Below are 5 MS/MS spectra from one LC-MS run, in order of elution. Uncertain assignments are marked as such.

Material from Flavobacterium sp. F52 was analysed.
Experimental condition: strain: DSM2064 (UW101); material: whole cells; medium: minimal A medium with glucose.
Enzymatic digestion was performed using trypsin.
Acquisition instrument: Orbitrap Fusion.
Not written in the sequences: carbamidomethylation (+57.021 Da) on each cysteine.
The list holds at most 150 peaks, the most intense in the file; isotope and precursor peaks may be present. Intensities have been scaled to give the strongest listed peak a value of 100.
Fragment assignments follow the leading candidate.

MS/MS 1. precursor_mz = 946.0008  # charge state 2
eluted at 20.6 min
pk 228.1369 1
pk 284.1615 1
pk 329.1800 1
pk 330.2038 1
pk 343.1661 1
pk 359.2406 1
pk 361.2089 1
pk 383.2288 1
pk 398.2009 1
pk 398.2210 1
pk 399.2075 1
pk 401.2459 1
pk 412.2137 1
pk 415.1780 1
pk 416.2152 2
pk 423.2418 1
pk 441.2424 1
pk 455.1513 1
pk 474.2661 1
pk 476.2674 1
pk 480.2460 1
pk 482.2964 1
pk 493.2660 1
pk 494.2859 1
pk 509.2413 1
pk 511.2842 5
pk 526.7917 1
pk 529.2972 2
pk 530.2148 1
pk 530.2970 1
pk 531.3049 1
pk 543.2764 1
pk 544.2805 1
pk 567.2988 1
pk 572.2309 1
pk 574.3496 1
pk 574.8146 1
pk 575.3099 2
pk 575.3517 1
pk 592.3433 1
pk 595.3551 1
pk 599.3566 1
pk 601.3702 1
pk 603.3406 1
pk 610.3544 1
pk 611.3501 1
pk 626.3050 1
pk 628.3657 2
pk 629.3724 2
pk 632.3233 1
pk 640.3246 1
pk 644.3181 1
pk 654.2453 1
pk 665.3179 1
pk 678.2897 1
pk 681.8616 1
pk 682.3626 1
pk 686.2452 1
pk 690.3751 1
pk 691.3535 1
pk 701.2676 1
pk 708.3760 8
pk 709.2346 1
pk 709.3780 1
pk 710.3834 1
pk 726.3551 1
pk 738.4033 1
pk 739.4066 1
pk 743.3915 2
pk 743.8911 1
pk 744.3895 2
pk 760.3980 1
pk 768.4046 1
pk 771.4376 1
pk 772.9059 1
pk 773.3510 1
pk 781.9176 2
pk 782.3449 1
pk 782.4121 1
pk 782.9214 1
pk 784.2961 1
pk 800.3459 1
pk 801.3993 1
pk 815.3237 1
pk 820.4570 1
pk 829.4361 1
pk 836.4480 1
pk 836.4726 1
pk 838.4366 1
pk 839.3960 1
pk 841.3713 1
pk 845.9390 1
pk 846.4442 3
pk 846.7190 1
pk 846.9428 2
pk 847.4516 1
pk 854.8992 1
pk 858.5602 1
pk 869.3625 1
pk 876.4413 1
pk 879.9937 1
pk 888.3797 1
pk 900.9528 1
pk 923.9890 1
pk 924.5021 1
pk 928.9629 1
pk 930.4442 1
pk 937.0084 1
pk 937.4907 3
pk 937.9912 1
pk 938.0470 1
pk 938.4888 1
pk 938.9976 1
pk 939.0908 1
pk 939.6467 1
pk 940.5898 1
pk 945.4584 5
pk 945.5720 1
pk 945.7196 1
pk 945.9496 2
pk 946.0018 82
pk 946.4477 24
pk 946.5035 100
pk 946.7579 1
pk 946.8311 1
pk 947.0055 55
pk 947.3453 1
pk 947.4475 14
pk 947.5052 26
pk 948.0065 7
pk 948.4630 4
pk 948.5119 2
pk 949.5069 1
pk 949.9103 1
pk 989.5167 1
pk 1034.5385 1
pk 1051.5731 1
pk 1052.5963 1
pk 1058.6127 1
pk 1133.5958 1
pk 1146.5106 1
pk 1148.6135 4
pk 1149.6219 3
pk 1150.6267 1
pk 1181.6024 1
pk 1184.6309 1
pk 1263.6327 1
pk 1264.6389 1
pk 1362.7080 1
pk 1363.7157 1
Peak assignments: none made
Best match: no confident match

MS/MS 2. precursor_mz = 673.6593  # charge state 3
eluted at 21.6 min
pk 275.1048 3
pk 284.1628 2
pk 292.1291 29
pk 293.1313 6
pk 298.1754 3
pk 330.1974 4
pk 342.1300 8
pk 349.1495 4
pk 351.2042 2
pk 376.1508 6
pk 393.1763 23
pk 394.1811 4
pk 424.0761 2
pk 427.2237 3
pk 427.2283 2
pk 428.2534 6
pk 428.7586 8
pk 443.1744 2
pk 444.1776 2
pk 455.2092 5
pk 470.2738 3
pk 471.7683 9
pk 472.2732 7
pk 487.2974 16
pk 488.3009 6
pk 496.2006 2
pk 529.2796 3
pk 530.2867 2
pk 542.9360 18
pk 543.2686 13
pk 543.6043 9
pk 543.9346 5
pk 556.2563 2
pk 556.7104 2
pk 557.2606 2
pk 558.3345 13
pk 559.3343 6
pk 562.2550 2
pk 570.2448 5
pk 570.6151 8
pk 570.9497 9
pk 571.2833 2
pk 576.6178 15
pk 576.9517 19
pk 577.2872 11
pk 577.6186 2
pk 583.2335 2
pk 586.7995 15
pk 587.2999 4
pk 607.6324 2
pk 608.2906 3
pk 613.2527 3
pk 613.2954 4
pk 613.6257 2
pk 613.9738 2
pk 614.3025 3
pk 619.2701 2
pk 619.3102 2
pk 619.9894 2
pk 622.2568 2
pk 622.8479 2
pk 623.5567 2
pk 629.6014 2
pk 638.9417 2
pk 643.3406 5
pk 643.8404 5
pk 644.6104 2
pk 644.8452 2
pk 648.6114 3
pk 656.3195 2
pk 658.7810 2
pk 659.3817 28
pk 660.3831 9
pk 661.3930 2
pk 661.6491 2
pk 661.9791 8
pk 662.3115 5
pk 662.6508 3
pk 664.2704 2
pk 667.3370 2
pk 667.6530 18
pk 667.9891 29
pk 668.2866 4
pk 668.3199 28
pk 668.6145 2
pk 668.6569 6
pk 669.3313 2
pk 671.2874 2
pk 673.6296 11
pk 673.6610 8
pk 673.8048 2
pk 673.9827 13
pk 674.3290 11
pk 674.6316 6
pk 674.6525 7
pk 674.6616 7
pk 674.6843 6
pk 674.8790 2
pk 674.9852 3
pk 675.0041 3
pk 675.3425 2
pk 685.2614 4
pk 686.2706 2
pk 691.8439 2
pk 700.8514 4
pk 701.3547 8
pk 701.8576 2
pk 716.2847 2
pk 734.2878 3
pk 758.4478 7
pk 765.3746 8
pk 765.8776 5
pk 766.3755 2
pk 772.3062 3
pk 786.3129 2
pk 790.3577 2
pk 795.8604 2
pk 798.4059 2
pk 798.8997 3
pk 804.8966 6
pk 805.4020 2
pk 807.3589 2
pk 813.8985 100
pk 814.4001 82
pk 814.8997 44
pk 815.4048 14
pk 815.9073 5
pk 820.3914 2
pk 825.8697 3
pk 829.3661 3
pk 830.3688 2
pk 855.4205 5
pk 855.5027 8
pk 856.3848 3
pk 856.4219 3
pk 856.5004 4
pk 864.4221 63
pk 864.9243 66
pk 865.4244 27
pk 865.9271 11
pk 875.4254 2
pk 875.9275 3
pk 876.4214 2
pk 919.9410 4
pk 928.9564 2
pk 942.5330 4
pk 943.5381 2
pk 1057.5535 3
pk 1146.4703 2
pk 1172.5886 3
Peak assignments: none made
Best match: no peptide assigned

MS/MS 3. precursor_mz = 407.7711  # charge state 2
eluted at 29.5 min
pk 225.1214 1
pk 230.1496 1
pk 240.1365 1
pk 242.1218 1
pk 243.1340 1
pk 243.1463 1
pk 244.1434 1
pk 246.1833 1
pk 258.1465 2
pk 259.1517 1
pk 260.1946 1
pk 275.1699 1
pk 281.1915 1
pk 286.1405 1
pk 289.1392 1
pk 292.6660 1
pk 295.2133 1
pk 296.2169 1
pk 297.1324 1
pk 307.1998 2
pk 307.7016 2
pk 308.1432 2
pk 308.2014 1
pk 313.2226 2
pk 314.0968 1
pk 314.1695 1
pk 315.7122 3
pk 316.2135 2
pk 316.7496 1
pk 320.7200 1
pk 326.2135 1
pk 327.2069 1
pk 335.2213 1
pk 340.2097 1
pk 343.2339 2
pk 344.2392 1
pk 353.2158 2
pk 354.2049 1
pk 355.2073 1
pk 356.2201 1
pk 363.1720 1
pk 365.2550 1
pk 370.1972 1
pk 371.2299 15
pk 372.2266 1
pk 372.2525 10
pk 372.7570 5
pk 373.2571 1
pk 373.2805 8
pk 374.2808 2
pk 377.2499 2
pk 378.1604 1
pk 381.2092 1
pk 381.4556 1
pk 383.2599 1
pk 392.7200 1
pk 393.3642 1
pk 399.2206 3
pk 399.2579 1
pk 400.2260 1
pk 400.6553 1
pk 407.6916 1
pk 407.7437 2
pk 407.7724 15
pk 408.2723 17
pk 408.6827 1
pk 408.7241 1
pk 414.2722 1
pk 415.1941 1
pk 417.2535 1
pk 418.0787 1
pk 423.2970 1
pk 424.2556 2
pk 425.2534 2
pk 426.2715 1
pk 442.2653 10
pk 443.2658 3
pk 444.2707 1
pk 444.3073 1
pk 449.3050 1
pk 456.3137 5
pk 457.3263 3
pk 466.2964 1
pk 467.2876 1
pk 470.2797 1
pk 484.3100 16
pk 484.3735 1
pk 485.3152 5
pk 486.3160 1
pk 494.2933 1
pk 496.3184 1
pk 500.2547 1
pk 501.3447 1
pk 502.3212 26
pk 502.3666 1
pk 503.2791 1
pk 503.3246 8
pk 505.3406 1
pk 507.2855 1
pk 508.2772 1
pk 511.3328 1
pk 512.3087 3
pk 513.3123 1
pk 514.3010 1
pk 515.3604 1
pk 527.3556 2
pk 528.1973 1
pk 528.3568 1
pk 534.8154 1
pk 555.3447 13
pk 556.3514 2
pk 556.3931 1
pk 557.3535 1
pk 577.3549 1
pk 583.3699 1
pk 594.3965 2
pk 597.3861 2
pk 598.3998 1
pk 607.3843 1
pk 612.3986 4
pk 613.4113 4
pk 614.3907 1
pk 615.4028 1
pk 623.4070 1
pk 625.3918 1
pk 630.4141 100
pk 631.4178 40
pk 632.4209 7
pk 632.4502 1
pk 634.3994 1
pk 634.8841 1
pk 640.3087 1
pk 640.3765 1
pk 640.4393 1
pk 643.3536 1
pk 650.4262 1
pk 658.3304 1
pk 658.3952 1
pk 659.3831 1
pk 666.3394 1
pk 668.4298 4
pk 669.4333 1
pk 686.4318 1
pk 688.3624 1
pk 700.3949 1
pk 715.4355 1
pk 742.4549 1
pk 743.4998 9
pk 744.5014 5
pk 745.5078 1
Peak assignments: none made
Best match: unassigned

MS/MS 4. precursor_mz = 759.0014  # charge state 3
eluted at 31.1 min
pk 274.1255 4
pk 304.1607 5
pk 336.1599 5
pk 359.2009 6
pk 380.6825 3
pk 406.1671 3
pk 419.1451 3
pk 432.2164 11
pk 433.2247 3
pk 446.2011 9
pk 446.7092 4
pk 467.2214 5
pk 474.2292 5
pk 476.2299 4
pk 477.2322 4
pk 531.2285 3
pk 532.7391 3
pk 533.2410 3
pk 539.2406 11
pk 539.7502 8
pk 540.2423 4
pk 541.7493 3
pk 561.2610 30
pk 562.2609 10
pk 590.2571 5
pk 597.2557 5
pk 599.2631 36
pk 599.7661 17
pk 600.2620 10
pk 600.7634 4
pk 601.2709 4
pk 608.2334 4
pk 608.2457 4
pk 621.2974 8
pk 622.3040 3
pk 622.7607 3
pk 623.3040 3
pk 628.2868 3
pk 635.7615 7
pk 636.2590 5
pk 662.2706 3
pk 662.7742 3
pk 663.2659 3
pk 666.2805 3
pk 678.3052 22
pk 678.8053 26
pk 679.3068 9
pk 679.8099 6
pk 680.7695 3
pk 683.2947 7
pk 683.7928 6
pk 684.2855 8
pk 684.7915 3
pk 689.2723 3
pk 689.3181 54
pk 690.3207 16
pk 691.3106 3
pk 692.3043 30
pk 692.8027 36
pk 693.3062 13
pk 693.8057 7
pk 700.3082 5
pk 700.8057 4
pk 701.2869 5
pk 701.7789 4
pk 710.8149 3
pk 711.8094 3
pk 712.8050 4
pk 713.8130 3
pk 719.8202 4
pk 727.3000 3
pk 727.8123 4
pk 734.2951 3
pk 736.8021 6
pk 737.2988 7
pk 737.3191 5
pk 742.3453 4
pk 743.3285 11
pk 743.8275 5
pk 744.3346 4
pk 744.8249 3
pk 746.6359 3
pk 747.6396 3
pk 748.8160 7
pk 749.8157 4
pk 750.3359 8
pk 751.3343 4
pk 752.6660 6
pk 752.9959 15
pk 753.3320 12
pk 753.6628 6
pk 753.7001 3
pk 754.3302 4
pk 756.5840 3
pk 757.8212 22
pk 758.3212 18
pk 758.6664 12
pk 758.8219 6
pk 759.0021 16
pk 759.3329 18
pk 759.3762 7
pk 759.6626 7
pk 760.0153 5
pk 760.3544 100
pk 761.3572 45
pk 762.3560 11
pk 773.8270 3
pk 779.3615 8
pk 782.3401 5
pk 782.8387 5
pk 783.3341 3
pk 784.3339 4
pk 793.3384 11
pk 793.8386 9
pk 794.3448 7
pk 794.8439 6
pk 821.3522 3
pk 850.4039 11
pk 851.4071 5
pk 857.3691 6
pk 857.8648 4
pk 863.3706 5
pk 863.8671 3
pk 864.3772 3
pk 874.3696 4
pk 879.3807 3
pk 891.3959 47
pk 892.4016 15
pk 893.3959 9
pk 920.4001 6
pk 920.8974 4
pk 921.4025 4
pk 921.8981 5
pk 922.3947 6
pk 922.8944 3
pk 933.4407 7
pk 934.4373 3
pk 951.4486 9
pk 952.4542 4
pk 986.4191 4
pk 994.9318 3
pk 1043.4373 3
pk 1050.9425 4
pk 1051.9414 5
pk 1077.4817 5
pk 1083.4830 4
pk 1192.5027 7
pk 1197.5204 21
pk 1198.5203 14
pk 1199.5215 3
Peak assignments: none made
Best match: no peptide assigned
Several fragments fit a peptide of similar m/z: IGEVHDGAATMDWMAQEQER, charge 3, m/z 758.67; its peaks: 304.1607 = y2; 561.2610 = y4; 689.3181 = y5; 760.3544 = y6; 850.4039 = b9; 891.3959 = y7; 951.4486 = b10; 1077.4817 = y8; 1192.5027 = y9; 1197.5204 = b12

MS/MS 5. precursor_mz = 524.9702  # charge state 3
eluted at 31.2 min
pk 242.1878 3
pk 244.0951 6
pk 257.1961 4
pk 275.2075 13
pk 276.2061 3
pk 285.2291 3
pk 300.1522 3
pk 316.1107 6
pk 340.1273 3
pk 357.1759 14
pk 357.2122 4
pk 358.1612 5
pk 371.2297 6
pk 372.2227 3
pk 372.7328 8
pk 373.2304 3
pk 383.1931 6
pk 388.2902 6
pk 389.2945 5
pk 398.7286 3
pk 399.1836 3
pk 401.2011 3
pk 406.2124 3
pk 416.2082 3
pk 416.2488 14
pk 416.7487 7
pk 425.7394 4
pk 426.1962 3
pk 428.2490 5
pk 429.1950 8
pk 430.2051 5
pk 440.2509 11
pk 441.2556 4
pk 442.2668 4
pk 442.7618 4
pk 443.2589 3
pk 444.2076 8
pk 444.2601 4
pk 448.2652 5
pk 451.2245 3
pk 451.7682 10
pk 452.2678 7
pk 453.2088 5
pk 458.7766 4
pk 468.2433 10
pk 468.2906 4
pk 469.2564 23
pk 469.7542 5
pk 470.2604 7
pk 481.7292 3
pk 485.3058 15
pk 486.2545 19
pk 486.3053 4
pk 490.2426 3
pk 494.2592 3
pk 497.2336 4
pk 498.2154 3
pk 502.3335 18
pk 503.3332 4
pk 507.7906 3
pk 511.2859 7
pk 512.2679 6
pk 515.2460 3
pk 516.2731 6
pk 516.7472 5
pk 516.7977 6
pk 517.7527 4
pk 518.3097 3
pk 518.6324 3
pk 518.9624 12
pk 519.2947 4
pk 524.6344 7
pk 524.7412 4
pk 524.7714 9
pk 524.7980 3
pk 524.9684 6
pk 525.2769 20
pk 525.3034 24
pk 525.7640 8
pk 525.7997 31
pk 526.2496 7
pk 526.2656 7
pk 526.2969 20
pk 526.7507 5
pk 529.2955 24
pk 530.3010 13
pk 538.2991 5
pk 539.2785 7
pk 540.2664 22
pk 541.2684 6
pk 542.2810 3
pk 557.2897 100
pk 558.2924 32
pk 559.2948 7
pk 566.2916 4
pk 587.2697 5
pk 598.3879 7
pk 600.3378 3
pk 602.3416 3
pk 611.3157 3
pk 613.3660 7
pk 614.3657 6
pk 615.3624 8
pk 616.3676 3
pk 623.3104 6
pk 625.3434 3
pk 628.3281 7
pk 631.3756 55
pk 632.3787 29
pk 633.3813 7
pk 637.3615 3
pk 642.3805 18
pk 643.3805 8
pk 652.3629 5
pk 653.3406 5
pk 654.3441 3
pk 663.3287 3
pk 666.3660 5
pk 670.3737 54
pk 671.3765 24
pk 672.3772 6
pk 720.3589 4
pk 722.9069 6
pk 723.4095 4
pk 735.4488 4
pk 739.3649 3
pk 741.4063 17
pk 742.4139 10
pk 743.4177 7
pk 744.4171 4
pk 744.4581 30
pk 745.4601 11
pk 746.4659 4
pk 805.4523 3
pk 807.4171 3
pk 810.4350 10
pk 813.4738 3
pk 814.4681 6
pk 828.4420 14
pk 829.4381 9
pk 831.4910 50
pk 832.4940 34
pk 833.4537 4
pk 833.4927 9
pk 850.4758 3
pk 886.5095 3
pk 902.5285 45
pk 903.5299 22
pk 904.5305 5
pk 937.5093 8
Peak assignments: none made
Best match: unknown
Several fragments fit a peptide of similar m/z: KIEDAIASLENIKK, charge 3, m/z 524.63; its peaks: 242.1878 = b2; 275.2075 = y2; 371.2297 = b3; 388.2902 = y3; 486.2545 = b4; 502.3335 = y4; 557.2897 = b5; 631.3756 = y5; 670.3737 = b6; 744.4581 = y6; 828.4420 = b8; 831.4910 = y7; 902.5285 = y8